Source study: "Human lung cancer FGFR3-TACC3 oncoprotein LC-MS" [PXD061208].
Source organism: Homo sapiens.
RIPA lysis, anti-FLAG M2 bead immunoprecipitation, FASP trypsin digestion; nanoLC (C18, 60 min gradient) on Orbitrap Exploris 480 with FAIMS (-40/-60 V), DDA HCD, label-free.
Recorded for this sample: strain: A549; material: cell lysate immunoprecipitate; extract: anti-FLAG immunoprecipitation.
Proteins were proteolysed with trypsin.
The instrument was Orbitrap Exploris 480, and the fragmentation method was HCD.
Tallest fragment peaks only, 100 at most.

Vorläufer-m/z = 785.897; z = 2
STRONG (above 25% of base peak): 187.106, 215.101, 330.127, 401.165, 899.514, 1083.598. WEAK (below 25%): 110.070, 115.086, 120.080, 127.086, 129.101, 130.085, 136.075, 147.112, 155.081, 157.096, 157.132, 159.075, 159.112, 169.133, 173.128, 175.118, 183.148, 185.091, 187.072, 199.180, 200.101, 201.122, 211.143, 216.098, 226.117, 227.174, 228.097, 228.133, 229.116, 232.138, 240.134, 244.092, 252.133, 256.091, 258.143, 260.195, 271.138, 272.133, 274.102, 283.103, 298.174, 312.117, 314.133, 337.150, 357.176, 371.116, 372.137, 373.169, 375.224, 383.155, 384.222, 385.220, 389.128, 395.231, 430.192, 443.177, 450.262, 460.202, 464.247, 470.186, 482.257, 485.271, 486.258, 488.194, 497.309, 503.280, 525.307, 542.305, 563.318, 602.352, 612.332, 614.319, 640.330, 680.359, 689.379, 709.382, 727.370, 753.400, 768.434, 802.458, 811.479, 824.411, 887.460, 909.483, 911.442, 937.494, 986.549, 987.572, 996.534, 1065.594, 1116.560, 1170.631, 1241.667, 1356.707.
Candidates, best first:
1. DVDASPSPLSVQDLK (very high)
Chemical formula: C67H111N17O26 | Matched intensity: 70% | Backbone bonds with an ion: 13 of 14 | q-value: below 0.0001 | Protein's organism: Homo sapiens | Stretches of unproven order: D1-V2
Annotation:
147.11	y1
260.20	y2
375.22	y3
503.28	y4
602.35	y5
689.38	y6
802.46	y7
899.51	y8
450.26	y8++
986.55	y9
1083.60	y10
542.31	y10++
1170.63	y11
1241.67	y12
1356.71	y13
215.10	b2
330.13	b3
401.17	b4
488.19	b5
129.10	y1-H2O
130.09	y1-NH3
485.27	y4-H2O
486.26	y4-NH3
1065.59	y10-H2O
612.33	y12-H2O++
312.12	b3-H2O
383.16	b4-H2O
470.19	b5-H2O
187.11	a2
373.17	a4
460.20	a5
157.10	internal SP-CO
159.08	internal AS
173.13	internal LS-CO
183.15	internal PL-CO
185.09	internal SP
187.07	internal DA
201.12	internal LS
211.14	internal PL
216.10	internal QD-CO
228.13	internal VQ
229.12	internal DL
244.09	internal QD
256.09	internal DAS-H2O
274.10	internal DAS
298.17	internal SPL
357.18	internal QDL
430.19	internal SVQD
482.26	internal PSPLS
640.33	internal PLSVQD